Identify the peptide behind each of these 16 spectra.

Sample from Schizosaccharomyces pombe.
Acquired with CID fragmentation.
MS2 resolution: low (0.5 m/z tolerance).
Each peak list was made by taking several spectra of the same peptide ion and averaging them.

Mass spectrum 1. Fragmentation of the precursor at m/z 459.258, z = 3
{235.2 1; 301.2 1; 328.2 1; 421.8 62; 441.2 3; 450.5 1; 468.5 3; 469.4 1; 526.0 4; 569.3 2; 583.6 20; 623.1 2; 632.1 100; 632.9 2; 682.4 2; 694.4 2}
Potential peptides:
- IPDDQLPKPQPK - 0.99
Annotation:
{235.2 1 n/a; 301.2 1 n/a; 328.2 1 n/a; 421.8 62 y11+++; 441.2 3 b4; 450.5 1 n/a; 468.5 3 y8++; 469.4 1 n/a; 526.0 4 y9++; 569.3 2 b5; 583.6 20 y10++; 623.1 2 y11-H2O++; 632.1 100 y11++; 632.9 2 n/a; 682.4 2 b6; 694.4 2 y6}

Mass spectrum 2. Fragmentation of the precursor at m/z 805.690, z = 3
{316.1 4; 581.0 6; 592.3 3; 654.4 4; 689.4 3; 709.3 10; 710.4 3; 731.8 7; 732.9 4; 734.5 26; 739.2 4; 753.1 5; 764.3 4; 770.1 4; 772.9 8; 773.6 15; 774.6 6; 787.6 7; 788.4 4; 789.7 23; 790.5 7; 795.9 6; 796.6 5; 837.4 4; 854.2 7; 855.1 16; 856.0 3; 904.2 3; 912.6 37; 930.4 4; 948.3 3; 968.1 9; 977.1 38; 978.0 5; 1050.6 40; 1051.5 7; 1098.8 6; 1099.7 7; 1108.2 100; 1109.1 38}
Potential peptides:
- SLDFEDLQC(+57.02)FHGEQPYQSSK - 0.90
Annotation:
{316.1 4 b3; 581.0 6 y10++; 592.3 3 b5; 654.4 4 y11++; 689.4 3 n/a; 709.3 10 y6; 710.4 3 y6 13C; 731.8 7 n/a; 732.9 4 n/a; 734.5 26 y12++; 739.2 4 n/a; 753.1 5 n/a; 764.3 4 n/a; 770.1 4 n/a; 772.9 8 n/a; 773.6 15 n/a; 774.6 6 n/a; 787.6 7 n/a; 788.4 4 n/a; 789.7 23 b13++ or y13-H2O++; 790.5 7 n/a; 795.9 6 n/a; 796.6 5 n/a; 837.4 4 y7; 854.2 7 n/a; 855.1 16 y14++; 856.0 3 n/a; 904.2 3 n/a; 912.6 37 y15++; 930.4 4 b8-H2O; 948.3 3 n/a; 968.1 9 y16-H2O++; 977.1 38 y16++; 978.0 5 n/a; 1050.6 40 y17++; 1051.5 7 n/a; 1098.8 6 n/a; 1099.7 7 n/a; 1108.2 100 y18++; 1109.1 38 n/a}

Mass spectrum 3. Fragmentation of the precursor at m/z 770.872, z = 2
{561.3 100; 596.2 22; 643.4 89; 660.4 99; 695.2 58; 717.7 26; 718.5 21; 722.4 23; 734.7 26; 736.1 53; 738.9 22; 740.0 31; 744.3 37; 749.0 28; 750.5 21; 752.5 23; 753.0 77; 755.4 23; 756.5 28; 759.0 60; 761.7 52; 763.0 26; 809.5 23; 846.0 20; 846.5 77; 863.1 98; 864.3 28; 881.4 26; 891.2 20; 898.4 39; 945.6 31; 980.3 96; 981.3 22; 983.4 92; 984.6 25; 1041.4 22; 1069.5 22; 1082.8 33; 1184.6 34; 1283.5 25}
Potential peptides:
- Q(-17.03)PEEEVSVVGDELK - 0.90
Annotation:
{561.3 100 y5; 596.2 22 b5; 643.4 89 n/a; 660.4 99 y6; 695.2 58 b6; 717.7 26 n/a; 718.5 21 n/a; 722.4 23 n/a; 734.7 26 n/a; 736.1 53 n/a; 738.9 22 n/a; 740.0 31 n/a; 744.3 37 n/a; 749.0 28 n/a; 750.5 21 n/a; 752.5 23 n/a; 753.0 77 n/a; 755.4 23 n/a; 756.5 28 n/a; 759.0 60 n/a; 761.7 52 parent-H2O++; 763.0 26 n/a; 809.5 23 n/a; 846.0 20 n/a; 846.5 77 y8; 863.1 98 n/a; 864.3 28 n/a; 881.4 26 b8; 891.2 20 n/a; 898.4 39 n/a; 945.6 31 y9; 980.3 96 n/a; 981.3 22 n/a; 983.4 92 n/a; 984.6 25 n/a; 1041.4 22 n/a; 1069.5 22 n/a; 1082.8 33 n/a; 1184.6 34 n/a; 1283.5 25 n/a}

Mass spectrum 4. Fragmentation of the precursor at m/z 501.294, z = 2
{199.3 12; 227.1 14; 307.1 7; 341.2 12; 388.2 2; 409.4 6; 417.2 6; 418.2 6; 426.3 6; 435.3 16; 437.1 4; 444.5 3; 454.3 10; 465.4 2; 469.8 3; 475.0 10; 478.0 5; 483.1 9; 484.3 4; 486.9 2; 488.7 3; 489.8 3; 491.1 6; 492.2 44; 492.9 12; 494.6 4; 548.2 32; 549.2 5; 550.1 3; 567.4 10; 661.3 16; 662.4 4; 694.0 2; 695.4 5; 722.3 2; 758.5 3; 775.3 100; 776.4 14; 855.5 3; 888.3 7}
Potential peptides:
- ILNLLQC(+57.02)K - 0.99
Annotation:
{199.3 12 n/a; 227.1 14 b2; 307.1 7 y2; 341.2 12 b3; 388.2 2 n/a; 409.4 6 n/a; 417.2 6 y3-H2O; 418.2 6 n/a; 426.3 6 a4; 435.3 16 y3; 437.1 4 n/a; 444.5 3 n/a; 454.3 10 b4; 465.4 2 n/a; 469.8 3 n/a; 475.0 10 n/a; 478.0 5 n/a; 483.1 9 n/a; 484.3 4 n/a; 486.9 2 n/a; 488.7 3 n/a; 489.8 3 n/a; 491.1 6 n/a; 492.2 44 parent-H2O++; 492.9 12 n/a; 494.6 4 n/a; 548.2 32 y4; 549.2 5 y4 13C; 550.1 3 n/a; 567.4 10 b5; 661.3 16 y5; 662.4 4 y5 13C; 694.0 2 n/a; 695.4 5 b6; 722.3 2 n/a; 758.5 3 n/a; 775.3 100 y6; 776.4 14 y6 13C; 855.5 3 b7; 888.3 7 n/a}

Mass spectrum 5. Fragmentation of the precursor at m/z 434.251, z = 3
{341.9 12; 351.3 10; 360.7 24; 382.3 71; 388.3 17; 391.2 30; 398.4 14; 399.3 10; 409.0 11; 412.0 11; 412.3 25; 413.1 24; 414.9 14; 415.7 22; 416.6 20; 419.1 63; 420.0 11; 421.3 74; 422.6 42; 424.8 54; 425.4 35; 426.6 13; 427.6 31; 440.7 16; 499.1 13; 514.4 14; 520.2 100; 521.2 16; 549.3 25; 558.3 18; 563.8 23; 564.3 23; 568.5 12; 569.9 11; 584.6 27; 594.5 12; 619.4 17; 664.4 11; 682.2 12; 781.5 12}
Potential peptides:
- NAGPAGITVVFVR - 0.90
Annotation:
{341.9 12 b8++; 351.3 10 n/a; 360.7 24 y6++; 382.3 71 b9-H2O++; 388.3 17 n/a; 391.2 30 b9++; 398.4 14 n/a; 399.3 10 n/a; 409.0 11 n/a; 412.0 11 n/a; 412.3 25 n/a; 413.1 24 n/a; 414.9 14 n/a; 415.7 22 n/a; 416.6 20 n/a; 419.1 63 n/a; 420.0 11 n/a; 421.3 74 y3; 422.6 42 n/a; 424.8 54 n/a; 425.4 35 n/a; 426.6 13 n/a; 427.6 31 n/a; 440.7 16 b10++; 499.1 13 n/a; 514.4 14 b11++; 520.2 100 y4; 521.2 16 y4 13C; 549.3 25 n/a; 558.3 18 y11++; 563.8 23 b12++; 564.3 23 n/a; 568.5 12 n/a; 569.9 11 n/a; 584.6 27 n/a; 594.5 12 n/a; 619.4 17 y5; 664.4 11 n/a; 682.2 12 n/a; 781.5 12 b9}

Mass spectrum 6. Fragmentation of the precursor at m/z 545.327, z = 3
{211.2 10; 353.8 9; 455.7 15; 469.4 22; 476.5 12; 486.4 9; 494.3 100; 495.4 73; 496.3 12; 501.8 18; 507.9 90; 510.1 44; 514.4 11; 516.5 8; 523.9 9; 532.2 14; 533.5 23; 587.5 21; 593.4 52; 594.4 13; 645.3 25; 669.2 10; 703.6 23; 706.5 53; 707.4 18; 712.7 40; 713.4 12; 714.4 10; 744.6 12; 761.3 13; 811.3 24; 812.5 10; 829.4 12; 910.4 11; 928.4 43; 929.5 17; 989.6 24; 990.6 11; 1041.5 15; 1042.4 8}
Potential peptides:
- LPSYAIPSVIVPLHK - 0.99
Annotation:
{211.2 10 b2; 353.8 9 y6++; 455.7 15 b9-H2O++; 469.4 22 n/a; 476.5 12 n/a; 486.4 9 y9-H2O++; 494.3 100 y4; 495.4 73 n/a; 496.3 12 n/a; 501.8 18 n/a; 507.9 90 y14+++; 510.1 44 n/a; 514.4 11 n/a; 516.5 8 n/a; 523.9 9 n/a; 532.2 14 b5; 533.5 23 n/a; 587.5 21 y11++; 593.4 52 y5; 594.4 13 y5 13C; 645.3 25 b6; 669.2 10 y12++; 703.6 23 n/a; 706.5 53 y6; 707.4 18 y6 13C; 712.7 40 y13++; 713.4 12 n/a; 714.4 10 n/a; 744.6 12 b14++; 761.3 13 y14++; 811.3 24 n/a; 812.5 10 n/a; 829.4 12 b8; 910.4 11 n/a; 928.4 43 b9; 929.5 17 b9 13C; 989.6 24 y9; 990.6 11 y9 13C; 1041.5 15 b10; 1042.4 8 b10 13C}

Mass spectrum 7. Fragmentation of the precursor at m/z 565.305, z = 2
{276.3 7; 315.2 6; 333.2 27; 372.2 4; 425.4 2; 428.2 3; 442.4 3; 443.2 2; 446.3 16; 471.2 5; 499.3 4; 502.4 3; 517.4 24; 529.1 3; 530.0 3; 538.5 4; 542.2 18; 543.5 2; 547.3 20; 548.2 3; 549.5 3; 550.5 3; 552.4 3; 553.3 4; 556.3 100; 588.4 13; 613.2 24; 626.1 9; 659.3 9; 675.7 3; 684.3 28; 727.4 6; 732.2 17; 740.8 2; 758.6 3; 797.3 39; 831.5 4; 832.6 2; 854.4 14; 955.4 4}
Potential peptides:
- Q(-17.03)LM(+15.99)VAAAIGTR - 0.99
Annotation:
{276.3 7 y2; 315.2 6 y3-H2O; 333.2 27 y3; 372.2 4 b3; 425.4 2 n/a; 428.2 3 y4-H2O; 442.4 3 n/a; 443.2 2 n/a; 446.3 16 y4; 471.2 5 b4; 499.3 4 y5-H2O; 502.4 3 n/a; 517.4 24 y5; 529.1 3 n/a; 530.0 3 n/a; 538.5 4 n/a; 542.2 18 b5; 543.5 2 n/a; 547.3 20 n/a; 548.2 3 n/a; 549.5 3 n/a; 550.5 3 n/a; 552.4 3 n/a; 553.3 4 n/a; 556.3 100 parent-H2O++; 588.4 13 y6; 613.2 24 b6; 626.1 9 n/a; 659.3 9 y7; 675.7 3 n/a; 684.3 28 b7; 727.4 6 n/a; 732.2 17 n/a; 740.8 2 n/a; 758.6 3 y8; 797.3 39 b8; 831.5 4 n/a; 832.6 2 n/a; 854.4 14 b9; 955.4 4 b10}

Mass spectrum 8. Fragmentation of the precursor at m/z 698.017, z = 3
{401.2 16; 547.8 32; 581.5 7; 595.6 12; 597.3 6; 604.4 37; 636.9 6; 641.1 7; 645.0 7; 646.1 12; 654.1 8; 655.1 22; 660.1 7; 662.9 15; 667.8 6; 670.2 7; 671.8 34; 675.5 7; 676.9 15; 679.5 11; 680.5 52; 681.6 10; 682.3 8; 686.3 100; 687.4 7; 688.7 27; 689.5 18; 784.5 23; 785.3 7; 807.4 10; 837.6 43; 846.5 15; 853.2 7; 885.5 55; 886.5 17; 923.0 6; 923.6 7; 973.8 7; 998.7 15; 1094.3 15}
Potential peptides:
- NDGNPSTM(+15.99)NFLTSPVIVAAK - 0.90
Annotation:
{401.2 16 b4; 547.8 32 b10++; 581.5 7 n/a; 595.6 12 n/a; 597.3 6 n/a; 604.4 37 b11++; 636.9 6 n/a; 641.1 7 n/a; 645.0 7 n/a; 646.1 12 n/a; 654.1 8 n/a; 655.1 22 b12++; 660.1 7 n/a; 662.9 15 n/a; 667.8 6 n/a; 670.2 7 n/a; 671.8 34 n/a; 675.5 7 n/a; 676.9 15 n/a; 679.5 11 y7-H2O; 680.5 52 n/a; 681.6 10 n/a; 682.3 8 n/a; 686.3 100 b7; 687.4 7 b7 13C; 688.7 27 n/a; 689.5 18 n/a; 784.5 23 y8; 785.3 7 n/a; 807.4 10 n/a; 837.6 43 y16-H2O++; 846.5 15 y16++; 853.2 7 b16++; 885.5 55 y9; 886.5 17 y9 13C; 923.0 6 y18-H2O++; 923.6 7 n/a; 973.8 7 n/a; 998.7 15 y10; 1094.3 15 b10}

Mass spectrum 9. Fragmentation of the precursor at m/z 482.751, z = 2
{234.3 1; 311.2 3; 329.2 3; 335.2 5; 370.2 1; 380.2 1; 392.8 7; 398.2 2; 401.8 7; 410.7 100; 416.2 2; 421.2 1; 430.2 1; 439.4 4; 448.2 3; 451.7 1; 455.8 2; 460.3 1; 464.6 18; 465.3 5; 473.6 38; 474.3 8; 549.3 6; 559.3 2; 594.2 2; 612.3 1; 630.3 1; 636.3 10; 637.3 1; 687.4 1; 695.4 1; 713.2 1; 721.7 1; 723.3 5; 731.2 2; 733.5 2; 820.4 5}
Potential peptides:
- SGPSSTITSK - 0.99
Annotation:
{234.3 1 n/a; 311.2 3 b4-H2O; 329.2 3 b4; 335.2 5 y3; 370.2 1 n/a; 380.2 1 n/a; 392.8 7 n/a; 398.2 2 n/a; 401.8 7 y8-H2O++; 410.7 100 y8++; 416.2 2 n/a; 421.2 1 n/a; 430.2 1 n/a; 439.4 4 y9++; 448.2 3 y4; 451.7 1 n/a; 455.8 2 n/a; 460.3 1 n/a; 464.6 18 n/a; 465.3 5 n/a; 473.6 38 parent-H2O++; 474.3 8 n/a; 549.3 6 y5; 559.3 2 n/a; 594.2 2 n/a; 612.3 1 n/a; 630.3 1 n/a; 636.3 10 y6; 637.3 1 y6 13C; 687.4 1 n/a; 695.4 1 n/a; 713.2 1 n/a; 721.7 1 n/a; 723.3 5 y7; 731.2 2 n/a; 733.5 2 n/a; 820.4 5 y8}

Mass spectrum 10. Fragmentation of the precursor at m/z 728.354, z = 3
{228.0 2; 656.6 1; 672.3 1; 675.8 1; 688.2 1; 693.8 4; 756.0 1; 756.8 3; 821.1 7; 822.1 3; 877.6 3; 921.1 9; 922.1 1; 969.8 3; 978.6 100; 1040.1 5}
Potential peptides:
- NIDSLESLELGHEDEQVQK - 0.90
Annotation:
{228.0 2 n/a; 656.6 1 n/a; 672.3 1 b6; 675.8 1 n/a; 688.2 1 n/a; 693.8 4 n/a; 756.0 1 n/a; 756.8 3 y13++; 821.1 7 y14++; 822.1 3 n/a; 877.6 3 y15++; 921.1 9 y16++; 922.1 1 n/a; 969.8 3 n/a; 978.6 100 y17++; 1040.1 5 n/a}

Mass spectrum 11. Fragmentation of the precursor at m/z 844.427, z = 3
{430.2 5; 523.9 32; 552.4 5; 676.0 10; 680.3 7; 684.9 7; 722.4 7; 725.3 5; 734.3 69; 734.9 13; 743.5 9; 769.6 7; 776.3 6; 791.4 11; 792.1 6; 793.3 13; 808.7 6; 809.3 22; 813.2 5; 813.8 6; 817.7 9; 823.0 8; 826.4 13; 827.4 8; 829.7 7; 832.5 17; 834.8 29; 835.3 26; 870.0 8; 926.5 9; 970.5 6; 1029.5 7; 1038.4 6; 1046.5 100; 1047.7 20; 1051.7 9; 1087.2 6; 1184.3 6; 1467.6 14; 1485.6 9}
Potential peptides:
- SEAAAYEFTTLTTVPGVLQYNGAK - 0.90
Annotation:
{430.2 5 b5; 523.9 32 y10++; 552.4 5 y5; 676.0 10 n/a; 680.3 7 y6; 684.9 7 b13-H2O++; 722.4 7 n/a; 725.3 5 n/a; 734.3 69 b14-H2O++; 734.9 13 n/a; 743.5 9 b14++; 769.6 7 n/a; 776.3 6 y7-NH3; 791.4 11 n/a; 792.1 6 b15++; 793.3 13 y7; 808.7 6 n/a; 809.3 22 n/a; 813.2 5 n/a; 813.8 6 n/a; 817.7 9 n/a; 823.0 8 y16-H2O++; 826.4 13 n/a; 827.4 8 n/a; 829.7 7 n/a; 832.5 17 n/a; 834.8 29 n/a; 835.3 26 n/a; 870.0 8 b17++; 926.5 9 b18++; 970.5 6 b9; 1029.5 7 y10-NH3; 1038.4 6 n/a; 1046.5 100 y10; 1047.7 20 y10 13C; 1051.7 9 y19++; 1087.2 6 y20++; 1184.3 6 n/a; 1467.6 14 b14-H2O; 1485.6 9 b14}

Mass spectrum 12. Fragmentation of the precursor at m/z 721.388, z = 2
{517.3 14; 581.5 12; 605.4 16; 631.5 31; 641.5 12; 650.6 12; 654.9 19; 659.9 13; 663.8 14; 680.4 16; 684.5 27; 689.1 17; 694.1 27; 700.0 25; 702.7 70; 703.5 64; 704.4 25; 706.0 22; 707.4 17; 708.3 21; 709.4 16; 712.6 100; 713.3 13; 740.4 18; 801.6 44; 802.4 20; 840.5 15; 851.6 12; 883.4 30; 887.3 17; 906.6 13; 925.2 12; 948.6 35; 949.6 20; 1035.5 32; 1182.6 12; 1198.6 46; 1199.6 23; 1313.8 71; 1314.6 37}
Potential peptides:
- KDYSFVANLGSLK - 0.99
Annotation:
{517.3 14 y5; 581.5 12 n/a; 605.4 16 n/a; 631.5 31 y6; 641.5 12 b5; 650.6 12 n/a; 654.9 19 n/a; 659.9 13 n/a; 663.8 14 n/a; 680.4 16 n/a; 684.5 27 y7-H2O; 689.1 17 n/a; 694.1 27 n/a; 700.0 25 n/a; 702.7 70 y7; 703.5 64 n/a; 704.4 25 n/a; 706.0 22 n/a; 707.4 17 n/a; 708.3 21 n/a; 709.4 16 n/a; 712.6 100 parent-H2O++; 713.3 13 n/a; 740.4 18 b6; 801.6 44 y8; 802.4 20 y8 13C; 840.5 15 n/a; 851.6 12 n/a; 883.4 30 n/a; 887.3 17 n/a; 906.6 13 n/a; 925.2 12 n/a; 948.6 35 y9; 949.6 20 y9 13C; 1035.5 32 y10; 1182.6 12 b11; 1198.6 46 y11; 1199.6 23 y11 13C; 1313.8 71 y12; 1314.6 37 n/a}

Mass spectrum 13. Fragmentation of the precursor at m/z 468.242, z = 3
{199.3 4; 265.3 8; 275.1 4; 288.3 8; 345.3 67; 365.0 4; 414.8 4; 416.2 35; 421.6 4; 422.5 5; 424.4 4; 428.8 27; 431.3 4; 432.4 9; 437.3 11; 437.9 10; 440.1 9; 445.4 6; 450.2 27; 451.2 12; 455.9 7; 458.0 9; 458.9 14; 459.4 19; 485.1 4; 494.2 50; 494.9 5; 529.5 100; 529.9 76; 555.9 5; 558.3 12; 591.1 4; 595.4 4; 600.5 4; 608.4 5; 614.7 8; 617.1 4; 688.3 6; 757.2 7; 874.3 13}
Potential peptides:
- NC(+57.02)GGDIASVLAGLR - 0.99
Annotation:
{199.3 4 n/a; 265.3 8 y5++; 275.1 4 b2; 288.3 8 y2; 345.3 67 y3; 365.0 4 n/a; 414.8 4 n/a; 416.2 35 y4; 421.6 4 n/a; 422.5 5 n/a; 424.4 4 n/a; 428.8 27 b9-H2O++; 431.3 4 n/a; 432.4 9 n/a; 437.3 11 n/a; 437.9 10 b9++; 440.1 9 n/a; 445.4 6 n/a; 450.2 27 y9++; 451.2 12 n/a; 455.9 7 n/a; 458.0 9 n/a; 458.9 14 n/a; 459.4 19 n/a; 485.1 4 n/a; 494.2 50 b10++; 494.9 5 n/a; 529.5 100 y5; 529.9 76 b11++; 555.9 5 y12-H2O++; 558.3 12 b12++; 591.1 4 n/a; 595.4 4 n/a; 600.5 4 n/a; 608.4 5 n/a; 614.7 8 b13++; 617.1 4 b6; 688.3 6 b7; 757.2 7 n/a; 874.3 13 b9}

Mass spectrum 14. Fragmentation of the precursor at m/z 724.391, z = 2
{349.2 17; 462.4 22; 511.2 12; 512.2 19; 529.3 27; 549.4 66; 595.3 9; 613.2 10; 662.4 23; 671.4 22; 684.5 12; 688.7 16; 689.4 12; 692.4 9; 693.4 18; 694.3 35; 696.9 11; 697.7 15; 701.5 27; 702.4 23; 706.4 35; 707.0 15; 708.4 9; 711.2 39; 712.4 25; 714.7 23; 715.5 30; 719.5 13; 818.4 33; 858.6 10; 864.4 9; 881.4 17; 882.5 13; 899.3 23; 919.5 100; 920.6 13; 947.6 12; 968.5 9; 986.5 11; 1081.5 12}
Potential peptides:
- SLDNVTVGLSLSSR - 0.99
Annotation:
{349.2 17 y3; 462.4 22 y4; 511.2 12 b5-H2O; 512.2 19 b5-NH3; 529.3 27 b5; 549.4 66 y5; 595.3 9 n/a; 613.2 10 b6-NH3; 662.4 23 y6; 671.4 22 n/a; 684.5 12 n/a; 688.7 16 n/a; 689.4 12 n/a; 692.4 9 n/a; 693.4 18 n/a; 694.3 35 n/a; 696.9 11 n/a; 697.7 15 n/a; 701.5 27 n/a; 702.4 23 n/a; 706.4 35 n/a; 707.0 15 n/a; 708.4 9 n/a; 711.2 39 n/a; 712.4 25 n/a; 714.7 23 n/a; 715.5 30 parent-H2O++; 719.5 13 y7; 818.4 33 y8; 858.6 10 n/a; 864.4 9 n/a; 881.4 17 b9-H2O; 882.5 13 n/a; 899.3 23 b9; 919.5 100 y9; 920.6 13 y9 13C; 947.6 12 n/a; 968.5 9 b10-H2O; 986.5 11 b10; 1081.5 12 b11-H2O}

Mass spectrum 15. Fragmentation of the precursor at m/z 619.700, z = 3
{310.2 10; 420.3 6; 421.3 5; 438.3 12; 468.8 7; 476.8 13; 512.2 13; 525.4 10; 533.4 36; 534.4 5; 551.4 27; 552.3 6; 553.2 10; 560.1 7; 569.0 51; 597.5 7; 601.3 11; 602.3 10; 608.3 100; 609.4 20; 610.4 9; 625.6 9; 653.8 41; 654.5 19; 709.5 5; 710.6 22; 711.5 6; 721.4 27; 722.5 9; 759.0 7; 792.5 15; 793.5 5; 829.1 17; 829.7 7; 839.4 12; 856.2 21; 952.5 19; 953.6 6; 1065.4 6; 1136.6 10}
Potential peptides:
- LSPVQQSVLLALGLQYK - 0.99
Annotation:
{310.2 10 y2; 420.3 6 n/a; 421.3 5 n/a; 438.3 12 y3; 468.8 7 n/a; 476.8 13 b9++; 512.2 13 n/a; 525.4 10 b5; 533.4 36 b10++ or y4-H2O; 534.4 5 n/a; 551.4 27 y4; 552.3 6 y4 13C; 553.2 10 n/a; 560.1 7 n/a; 569.0 51 b11++; 597.5 7 n/a; 601.3 11 n/a; 602.3 10 n/a; 608.3 100 y5; 609.4 20 y5 13C; 610.4 9 n/a; 625.6 9 b12++; 653.8 41 b13++; 654.5 19 n/a; 709.5 5 n/a; 710.6 22 b14++; 711.5 6 n/a; 721.4 27 y6; 722.5 9 y6 13C; 759.0 7 n/a; 792.5 15 y7; 793.5 5 y7 13C; 829.1 17 y15++; 829.7 7 n/a; 839.4 12 b8; 856.2 21 b16++; 952.5 19 b9; 953.6 6 b9 13C; 1065.4 6 n/a; 1136.6 10 b11}

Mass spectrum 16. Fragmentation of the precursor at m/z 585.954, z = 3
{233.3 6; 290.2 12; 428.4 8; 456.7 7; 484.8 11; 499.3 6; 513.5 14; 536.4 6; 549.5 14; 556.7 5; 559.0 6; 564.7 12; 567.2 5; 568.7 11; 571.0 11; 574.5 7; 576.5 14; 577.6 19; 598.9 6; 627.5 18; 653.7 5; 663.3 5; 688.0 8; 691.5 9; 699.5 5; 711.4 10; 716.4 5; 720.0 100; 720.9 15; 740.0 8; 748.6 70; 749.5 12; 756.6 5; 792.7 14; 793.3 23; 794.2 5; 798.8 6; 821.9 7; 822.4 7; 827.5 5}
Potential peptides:
- LFGM(+15.99)TSDSLQTVTPDK - 0.90
Annotation:
{233.3 6 n/a; 290.2 12 a3; 428.4 8 b8++; 456.7 7 n/a; 484.8 11 b9++; 499.3 6 n/a; 513.5 14 n/a; 536.4 6 n/a; 549.5 14 n/a; 556.7 5 n/a; 559.0 6 n/a; 564.7 12 n/a; 567.2 5 n/a; 568.7 11 n/a; 571.0 11 n/a; 574.5 7 n/a; 576.5 14 n/a; 577.6 19 n/a; 598.9 6 n/a; 627.5 18 n/a; 653.7 5 n/a; 663.3 5 n/a; 688.0 8 n/a; 691.5 9 n/a; 699.5 5 b13++; 711.4 10 n/a; 716.4 5 n/a; 720.0 100 y13++; 720.9 15 n/a; 740.0 8 n/a; 748.6 70 y14++; 749.5 12 n/a; 756.6 5 n/a; 792.7 14 n/a; 793.3 23 n/a; 794.2 5 n/a; 798.8 6 n/a; 821.9 7 y15++; 822.4 7 n/a; 827.5 5 n/a}